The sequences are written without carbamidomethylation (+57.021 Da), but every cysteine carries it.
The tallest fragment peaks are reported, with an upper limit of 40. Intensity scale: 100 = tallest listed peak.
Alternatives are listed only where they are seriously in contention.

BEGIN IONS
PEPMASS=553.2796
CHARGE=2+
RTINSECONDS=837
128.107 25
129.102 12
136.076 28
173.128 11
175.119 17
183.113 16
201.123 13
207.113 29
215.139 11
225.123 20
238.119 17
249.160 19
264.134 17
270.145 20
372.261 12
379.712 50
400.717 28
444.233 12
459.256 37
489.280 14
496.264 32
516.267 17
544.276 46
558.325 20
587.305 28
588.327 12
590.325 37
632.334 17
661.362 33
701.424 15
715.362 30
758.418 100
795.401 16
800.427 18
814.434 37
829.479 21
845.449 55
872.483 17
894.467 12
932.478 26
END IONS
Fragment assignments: imm Y at 136.08 | y1 at 175.12 | a2 at 264.13 | y4 at 516.27 | p-H2O²⁺ at 544.28 | y5 at 587.31 | y6 at 715.36 | y7 at 814.43
Candidates:
- QYVQAGHFR, probability 0.99
PTMs: none
Elemental formula: C50H72N16O13
Calculated mass: 1104.5465 Da
Error: -1.7 ppm
Explained intensity: 22%
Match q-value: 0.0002
Protein: Sigma-54 dependent response regulator (VC_2135, Q9KQ67)
Location: 277-285
Neutral mass: 1104.545 Da

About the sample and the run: The material is from Vibrio cholerae O1 biovar El Tor str. N16961. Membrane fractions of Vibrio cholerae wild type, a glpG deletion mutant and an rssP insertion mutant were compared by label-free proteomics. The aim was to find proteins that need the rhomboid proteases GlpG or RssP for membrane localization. Recorded for this sample: strain: N16961; material: membrane fraction; fraction: gel band 10. Digestion was done with trypsin. MS instrument: Orbitrap Fusion Lumos.